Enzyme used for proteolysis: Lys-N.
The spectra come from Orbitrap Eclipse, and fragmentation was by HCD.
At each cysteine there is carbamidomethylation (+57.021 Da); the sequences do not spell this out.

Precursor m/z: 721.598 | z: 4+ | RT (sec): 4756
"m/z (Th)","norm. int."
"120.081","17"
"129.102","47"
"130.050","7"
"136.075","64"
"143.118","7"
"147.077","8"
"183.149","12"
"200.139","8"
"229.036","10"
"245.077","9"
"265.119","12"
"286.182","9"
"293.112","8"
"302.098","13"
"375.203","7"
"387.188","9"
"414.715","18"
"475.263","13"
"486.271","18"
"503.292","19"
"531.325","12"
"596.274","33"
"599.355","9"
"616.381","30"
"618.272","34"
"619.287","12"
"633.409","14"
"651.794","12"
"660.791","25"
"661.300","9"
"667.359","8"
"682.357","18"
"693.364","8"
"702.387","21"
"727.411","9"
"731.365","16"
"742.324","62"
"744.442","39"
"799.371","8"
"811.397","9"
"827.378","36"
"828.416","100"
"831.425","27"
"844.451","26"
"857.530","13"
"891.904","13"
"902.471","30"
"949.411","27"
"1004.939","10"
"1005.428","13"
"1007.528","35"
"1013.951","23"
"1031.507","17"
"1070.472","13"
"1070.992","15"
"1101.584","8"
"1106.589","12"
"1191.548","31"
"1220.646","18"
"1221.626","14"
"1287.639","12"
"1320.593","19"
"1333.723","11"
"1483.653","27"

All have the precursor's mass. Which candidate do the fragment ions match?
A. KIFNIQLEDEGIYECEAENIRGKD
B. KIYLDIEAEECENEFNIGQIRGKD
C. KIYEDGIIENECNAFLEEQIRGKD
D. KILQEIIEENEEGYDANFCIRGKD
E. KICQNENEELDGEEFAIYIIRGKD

A - KIFNIQLEDEGIYECEAENIRGKD. Series b and y, matched ions: 22 for A, 2 for B, 1 for C, 1 for D and 2 for E.

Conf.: 99%
Fragment annotation: [(475.26, "y4"), (702.39, "y6 +NI"), (831.43, "y7 +E"), (902.47, "y8 +A"), (1031.51, "y9 +E"), (1191.55, "y10 +C"), (596.27, "y10++"), (1320.59, "y11 +E"), (660.79, "y11++"), (1483.65, "y12 +Y"), (742.32, "y12++"), (827.38, "y14++ +GI"), (891.90, "y15++ +E"), (949.41, "y16++ +D"), (1013.95, "y17++ +E"), (1070.47, "y18++ +L"), (661.30, "y22++++"), (503.29, "b4"), (616.38, "b5 +I"), (744.44, "b6 +Q"), (857.53, "b7 +L"), (1101.58, "b9 +ED"), (1287.64, "b11 +EG"), (651.79, "y11-H2O++"), (1004.94, "y17-H2O++"), (1005.43, "y17-NH3++"), (486.27, "b4-NH3"), (599.36, "b5-NH3"), (727.41, "b6-NH3"), (245.08, "internal ED"), (265.12, "internal YE-CO"), (293.11, "internal YE"), (302.10, "internal DEG"), (375.20, "internal IFN"), (120.08, "imm. F"), (136.08, "imm. Y")]